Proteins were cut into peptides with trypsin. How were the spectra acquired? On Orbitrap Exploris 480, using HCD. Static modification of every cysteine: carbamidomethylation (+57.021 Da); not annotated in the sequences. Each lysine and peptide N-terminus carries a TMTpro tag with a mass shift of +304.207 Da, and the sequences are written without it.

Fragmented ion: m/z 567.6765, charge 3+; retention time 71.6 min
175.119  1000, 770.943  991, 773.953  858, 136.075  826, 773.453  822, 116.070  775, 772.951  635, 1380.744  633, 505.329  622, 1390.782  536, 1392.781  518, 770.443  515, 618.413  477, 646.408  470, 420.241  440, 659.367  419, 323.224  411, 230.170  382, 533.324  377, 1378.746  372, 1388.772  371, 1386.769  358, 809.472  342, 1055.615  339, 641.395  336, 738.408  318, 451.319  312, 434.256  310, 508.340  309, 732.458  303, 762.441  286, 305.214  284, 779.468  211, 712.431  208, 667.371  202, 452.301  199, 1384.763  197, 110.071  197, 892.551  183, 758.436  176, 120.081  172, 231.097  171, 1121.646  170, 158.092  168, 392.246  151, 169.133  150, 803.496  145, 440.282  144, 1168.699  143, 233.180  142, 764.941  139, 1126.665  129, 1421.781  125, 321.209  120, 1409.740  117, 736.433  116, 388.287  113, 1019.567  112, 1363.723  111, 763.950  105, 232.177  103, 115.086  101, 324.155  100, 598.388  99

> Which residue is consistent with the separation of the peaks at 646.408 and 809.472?
The two peaks differ by 163.064; this matches tyrosine (Y), residue mass 163.063.

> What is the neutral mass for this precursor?
It comes to 1700.008 Da, via (m/z − 1.00728) × 3.

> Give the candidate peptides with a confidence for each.
DLLYIGKDR (99%)

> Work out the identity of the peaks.
imm Y: 136.075
y1-NH3: 158.092
y1: 175.119
intact tag: 305.214
a1: 392.246
b1: 420.241
a2: 505.329
b2: 533.324
a3: 618.413
y8 2+: 641.395
b3: 646.408
y4-NH3: 762.441
b8 2+: 763.950
y4: 779.468
b4: 809.472
y5: 892.551
y6: 1055.615
y7: 1168.699

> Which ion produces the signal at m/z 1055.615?
The ion at m/z 1055.615 is y6, corresponding to the last 6 residues (YIGKDR), charge 1+.

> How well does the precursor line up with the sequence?
Computed m/z 567.6779, giving -2.4 ppm error.

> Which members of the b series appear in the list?
b1, b2, b3, b4 and b8.

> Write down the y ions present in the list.
y1, y4, y5, y6, y7 and y8.